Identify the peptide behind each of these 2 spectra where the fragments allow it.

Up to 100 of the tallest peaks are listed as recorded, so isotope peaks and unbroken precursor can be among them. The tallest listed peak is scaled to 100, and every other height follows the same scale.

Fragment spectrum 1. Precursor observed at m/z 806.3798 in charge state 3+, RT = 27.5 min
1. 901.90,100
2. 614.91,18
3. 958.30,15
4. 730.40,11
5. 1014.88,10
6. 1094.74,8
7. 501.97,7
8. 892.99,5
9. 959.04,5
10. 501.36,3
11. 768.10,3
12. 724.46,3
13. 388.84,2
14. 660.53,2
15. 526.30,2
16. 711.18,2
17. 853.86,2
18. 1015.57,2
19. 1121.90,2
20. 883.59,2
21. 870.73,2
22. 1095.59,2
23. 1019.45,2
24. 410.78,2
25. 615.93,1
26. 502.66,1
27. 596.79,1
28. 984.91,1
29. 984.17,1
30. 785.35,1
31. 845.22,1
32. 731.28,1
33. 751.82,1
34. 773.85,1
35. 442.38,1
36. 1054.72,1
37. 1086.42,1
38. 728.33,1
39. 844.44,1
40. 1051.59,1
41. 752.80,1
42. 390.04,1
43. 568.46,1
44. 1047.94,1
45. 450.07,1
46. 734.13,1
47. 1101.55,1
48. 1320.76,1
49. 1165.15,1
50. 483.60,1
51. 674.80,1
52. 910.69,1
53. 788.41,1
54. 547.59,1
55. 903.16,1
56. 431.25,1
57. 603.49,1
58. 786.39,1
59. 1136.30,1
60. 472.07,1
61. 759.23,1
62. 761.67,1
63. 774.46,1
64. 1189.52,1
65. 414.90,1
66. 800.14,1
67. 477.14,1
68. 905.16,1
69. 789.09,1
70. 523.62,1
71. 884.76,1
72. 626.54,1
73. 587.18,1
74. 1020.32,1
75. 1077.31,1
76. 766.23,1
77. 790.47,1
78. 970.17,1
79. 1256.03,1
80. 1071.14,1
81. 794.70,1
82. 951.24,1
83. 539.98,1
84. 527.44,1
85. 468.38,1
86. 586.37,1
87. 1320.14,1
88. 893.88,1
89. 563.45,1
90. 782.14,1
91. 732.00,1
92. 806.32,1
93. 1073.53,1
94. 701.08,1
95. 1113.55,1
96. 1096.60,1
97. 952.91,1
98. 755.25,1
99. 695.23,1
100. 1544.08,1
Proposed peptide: DIC[+57.0215]LIPSSAHGTNPATANM[+31.9898]AGMR
Estimated probability: 20%
Runners-up: DIC[+57.0215]LIPSSAHGTNPATANMAGM[+31.9898]R, probability 20%
Interpreted peaks for the first candidate: 711.18 y6, 526.30 y10++, 901.90 y18++, 958.30 y19++, 1014.88 y20++, 1094.74 y21++, 388.84 b3, 501.97 b4, 614.91 b5, 892.99 y18-H2O++, 730.40 y21+++ or y14++, 615.93 b5 13C

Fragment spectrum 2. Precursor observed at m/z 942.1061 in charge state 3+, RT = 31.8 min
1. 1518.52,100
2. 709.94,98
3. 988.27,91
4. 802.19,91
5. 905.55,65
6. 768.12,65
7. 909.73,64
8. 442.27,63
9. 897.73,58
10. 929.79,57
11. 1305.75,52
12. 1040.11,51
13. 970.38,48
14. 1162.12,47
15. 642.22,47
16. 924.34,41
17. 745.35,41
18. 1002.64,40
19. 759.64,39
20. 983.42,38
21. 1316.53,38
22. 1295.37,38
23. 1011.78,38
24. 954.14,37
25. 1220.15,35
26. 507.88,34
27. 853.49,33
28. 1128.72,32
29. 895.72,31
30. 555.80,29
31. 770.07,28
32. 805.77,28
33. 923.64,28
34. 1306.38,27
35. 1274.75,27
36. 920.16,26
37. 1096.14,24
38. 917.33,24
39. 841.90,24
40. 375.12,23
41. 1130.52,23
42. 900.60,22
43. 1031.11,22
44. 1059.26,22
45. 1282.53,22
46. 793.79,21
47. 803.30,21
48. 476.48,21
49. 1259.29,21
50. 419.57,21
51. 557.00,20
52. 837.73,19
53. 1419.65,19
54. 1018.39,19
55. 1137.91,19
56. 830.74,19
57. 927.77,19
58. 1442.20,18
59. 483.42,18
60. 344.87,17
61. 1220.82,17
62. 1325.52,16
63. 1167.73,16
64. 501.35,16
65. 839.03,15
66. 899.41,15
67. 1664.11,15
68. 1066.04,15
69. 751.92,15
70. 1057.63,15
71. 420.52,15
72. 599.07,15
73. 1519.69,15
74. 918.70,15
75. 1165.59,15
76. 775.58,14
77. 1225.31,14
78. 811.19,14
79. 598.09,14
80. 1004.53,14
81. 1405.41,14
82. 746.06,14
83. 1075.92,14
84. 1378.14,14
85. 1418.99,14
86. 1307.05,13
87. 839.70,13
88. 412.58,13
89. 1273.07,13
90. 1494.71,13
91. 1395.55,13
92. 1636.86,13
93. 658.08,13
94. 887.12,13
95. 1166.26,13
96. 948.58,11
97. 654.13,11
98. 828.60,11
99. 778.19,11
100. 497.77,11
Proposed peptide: unassigned

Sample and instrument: Enzyme used for proteolysis: trypsin. The peptide ions were fragmented by CID; the mass spectrometer was LTQ Orbitrap. Low-resolution MS/MS; allow 0.5 m/z on fragment masses.